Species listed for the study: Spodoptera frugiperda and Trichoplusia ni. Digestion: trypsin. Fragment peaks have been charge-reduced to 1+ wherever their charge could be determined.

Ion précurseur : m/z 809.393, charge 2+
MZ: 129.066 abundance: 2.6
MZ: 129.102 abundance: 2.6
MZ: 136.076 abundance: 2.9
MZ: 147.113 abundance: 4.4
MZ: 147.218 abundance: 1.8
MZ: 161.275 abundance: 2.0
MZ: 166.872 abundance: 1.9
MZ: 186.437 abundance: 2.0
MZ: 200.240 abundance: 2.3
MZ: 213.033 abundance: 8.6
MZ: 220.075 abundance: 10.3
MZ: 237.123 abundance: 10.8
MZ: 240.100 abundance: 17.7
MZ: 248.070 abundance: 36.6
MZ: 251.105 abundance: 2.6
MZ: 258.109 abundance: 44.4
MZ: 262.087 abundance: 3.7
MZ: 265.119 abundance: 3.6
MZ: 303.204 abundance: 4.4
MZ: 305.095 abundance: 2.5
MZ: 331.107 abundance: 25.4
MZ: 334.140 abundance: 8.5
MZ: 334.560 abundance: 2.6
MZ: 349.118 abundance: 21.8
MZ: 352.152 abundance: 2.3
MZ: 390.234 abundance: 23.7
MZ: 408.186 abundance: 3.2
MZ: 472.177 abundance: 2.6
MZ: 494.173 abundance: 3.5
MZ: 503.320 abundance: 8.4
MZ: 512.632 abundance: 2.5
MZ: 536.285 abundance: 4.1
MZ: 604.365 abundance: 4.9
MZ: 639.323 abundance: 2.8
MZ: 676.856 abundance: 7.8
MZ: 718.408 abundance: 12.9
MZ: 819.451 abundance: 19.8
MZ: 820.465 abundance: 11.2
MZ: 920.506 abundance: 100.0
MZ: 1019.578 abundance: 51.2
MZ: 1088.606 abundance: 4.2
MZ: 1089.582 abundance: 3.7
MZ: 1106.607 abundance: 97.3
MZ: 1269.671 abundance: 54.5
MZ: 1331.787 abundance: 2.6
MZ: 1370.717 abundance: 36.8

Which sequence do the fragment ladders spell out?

The neutral mass of the precursor (m/z 809.393, 2+) is 1616.771 Da.

y series | from C-terminus | start H2O + H+ (19.018):
y1 147.113: +128.095 = K
y ion 303.204: +156.091 = possibly R, or G + V (order not shown)
y ion 390.234: +87.030 = S
y ion 503.320: +113.086 = L/I
y ion 604.365: +101.045 = T
y ion 718.408: +114.043 = N
y ion 819.451: +101.043 = T
y ion 920.506: +101.055 = T
y ion 1019.578: +99.072 = V
y ion 1106.607: +87.029 = S
y ion 1269.671: +163.064 = Y
y ion 1370.717: +101.046 = T
From the last y ion to the intact peptide (MH+): 247.06 = possibly C(+57.02) + S (order not shown)

b ladder as read from the N-terminus, with a proton (1.007) as the base:
b2 248.070: +247.063 = possibly C(+57.02) + S (order not shown)
b3 349.118: +101.048 = T

Together the steps give <247.063>TYSVTTNTLS<156.091>K, with each open stretch written as its mass. L = Leu or Ile.

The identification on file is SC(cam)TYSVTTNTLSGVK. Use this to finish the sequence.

247.063 = SC(cam) (calculated 247.063)
156.091 = GV (calculated 156.090)
Peptide mass: 1616.772 Da (calculated).

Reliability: 0.99
Fragment ions:
y1-H2O	129.10
imm(Y)	136.08
y1	147.11
a2	220.08
int. TY-CO	237.12
b2	248.07
int. YS	251.11
int. C(cam)T	262.09
int. TY	265.12
y3	303.20
b3-H2O	331.11
int. TYS-H2O	334.14
b3	349.12
int. TYS	352.15
y4	390.23
b4-H2O	494.17
y5	503.32
y6	604.37
y13-H2O++	676.86
y7	718.41
y8	819.45
y9	920.51
y10	1019.58
y11-H2O	1088.61
y11-NH3	1089.58
y11	1106.61
y12	1269.67
y13	1370.72